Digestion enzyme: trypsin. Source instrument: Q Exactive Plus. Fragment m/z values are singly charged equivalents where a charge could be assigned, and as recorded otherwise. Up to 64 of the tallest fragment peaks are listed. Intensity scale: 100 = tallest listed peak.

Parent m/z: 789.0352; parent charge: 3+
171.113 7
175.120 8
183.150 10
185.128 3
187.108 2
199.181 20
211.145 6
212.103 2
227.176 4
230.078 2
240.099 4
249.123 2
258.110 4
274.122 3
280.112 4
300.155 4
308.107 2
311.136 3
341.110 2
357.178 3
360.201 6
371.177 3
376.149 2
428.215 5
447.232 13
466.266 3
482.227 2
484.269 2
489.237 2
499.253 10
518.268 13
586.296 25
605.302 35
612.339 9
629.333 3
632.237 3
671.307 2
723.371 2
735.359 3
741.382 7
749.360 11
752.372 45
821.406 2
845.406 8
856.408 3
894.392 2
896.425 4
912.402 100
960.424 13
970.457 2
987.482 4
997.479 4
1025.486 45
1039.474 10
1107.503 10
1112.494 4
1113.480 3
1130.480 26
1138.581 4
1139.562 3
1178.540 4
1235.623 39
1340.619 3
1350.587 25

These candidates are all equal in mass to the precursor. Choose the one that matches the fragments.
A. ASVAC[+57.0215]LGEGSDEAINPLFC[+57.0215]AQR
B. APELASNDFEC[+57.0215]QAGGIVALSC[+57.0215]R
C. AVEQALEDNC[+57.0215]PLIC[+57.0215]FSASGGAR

The answer is AVEQALEDNC[+57.0215]PLIC[+57.0215]FSASGGAR, option C. Matches among the b and y ions: 1 for A, 1 for B and 20 for C.

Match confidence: near certain, 99%
Ion assignments: 171.113 (b2), 175.120 (y1), 183.150 (int PL-CO), 185.128 (int AL), 199.181 (int LI-CO), 211.145 (int PL), 227.176 (int LI), 230.078 (int DN), 240.099 (int EQ-H2O), 258.110 (int EQ), 274.122 (int IC[+57.0215]), 280.112 (int C[+57.0215]F-CO), 300.155 (b3), 308.107 (int C[+57.0215]F), 357.178 (int VEQ), 360.201 (y4), 371.177 (int C[+57.0215]PL), 428.215 (b4), 447.232 (y5), 482.227 (b5-NH3), 499.253 (b5), 518.268 (y6), 605.302 (y7), 612.339 (b6), 723.371 (b7-H2O), 741.382 (b7), 752.372 (y8), 856.408 (b8), 894.392 (y9-H2O), 912.402 (y9), 970.457 (b9), 1025.486 (y10), 1130.480 (b10), 1138.581 (y11), 1235.623 (y12), 1340.619 (b12)